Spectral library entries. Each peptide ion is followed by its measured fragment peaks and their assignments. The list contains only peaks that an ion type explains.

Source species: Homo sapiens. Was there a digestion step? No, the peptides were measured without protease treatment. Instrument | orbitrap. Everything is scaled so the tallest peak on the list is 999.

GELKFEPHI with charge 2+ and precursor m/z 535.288
120.0812 395 imm(F)
132.1023 156 y1
159.0769 344 a2
187.0719 404 b2
251.1514 62 y2-H2O
269.1617 571 y2
300.1561 71 b3
348.2039 81 y3-H2O
366.2146 999 y3
374.1728 51 internal FEP
377.2008 60 y6-NH3²⁺
385.7152 115 y6²⁺
389.2527 65 internal LKF
405.2149 76 internal KFE
477.2471 135 y4-H2O
495.2592 62 y4
511.2317 85 internal FEPH
557.3088 131 b5-H2O
575.3218 110 b5
642.3257 343 y5
686.3527 64 b6-H2O
704.3632 369 b6
770.4219 334 y6
801.4157 131 b7
883.4991 112 y7
How sure: 0.99